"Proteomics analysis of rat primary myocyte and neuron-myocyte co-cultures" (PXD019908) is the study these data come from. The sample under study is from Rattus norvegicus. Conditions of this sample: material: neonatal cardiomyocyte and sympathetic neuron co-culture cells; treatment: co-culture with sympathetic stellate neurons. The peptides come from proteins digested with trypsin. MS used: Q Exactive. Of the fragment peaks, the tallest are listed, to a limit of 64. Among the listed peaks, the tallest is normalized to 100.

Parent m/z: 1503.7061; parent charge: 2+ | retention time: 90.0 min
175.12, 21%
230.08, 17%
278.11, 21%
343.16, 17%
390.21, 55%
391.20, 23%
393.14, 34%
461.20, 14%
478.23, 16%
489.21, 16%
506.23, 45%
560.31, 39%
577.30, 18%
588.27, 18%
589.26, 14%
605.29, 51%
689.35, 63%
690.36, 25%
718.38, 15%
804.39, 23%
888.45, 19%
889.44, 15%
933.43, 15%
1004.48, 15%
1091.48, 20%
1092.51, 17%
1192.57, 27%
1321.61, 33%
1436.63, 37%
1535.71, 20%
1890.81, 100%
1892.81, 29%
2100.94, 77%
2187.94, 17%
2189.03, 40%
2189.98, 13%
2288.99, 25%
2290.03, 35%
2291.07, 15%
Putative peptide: VLDNYLTSPLPEEVDETSAEDEGISQR
Confidence: 99%
Other contenders: none
Mods: none
Calculated mass: 3005.3989 Da
Bond coverage: 16 of 26
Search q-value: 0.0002
Precursor neutral mass: 3005.398 Da
Assigned peaks: 1890.81 [y17], 2100.94 [y19], 689.35 [y6], 390.21 [y3], 605.29 [b5], 506.23 [int(LDNY)], 560.31 [y5], 1436.63 [y13], 393.14 [int(DNY)], 1321.61 [y12], 1192.57 [y11], 391.20 [int(NYL)], 804.39 [y7], 278.11 [int(NY)], 175.12 [y1], 1535.71 [y14], 1091.48 [y10], 888.45 [b8-H2O], 577.30 [a5], 588.27 [b5-NH3], 343.16 [int(LDN)], 230.08 [int(DN)], 933.43 [y8], 889.44 [b8-NH3], 1004.48 [y9], 718.38 [b6]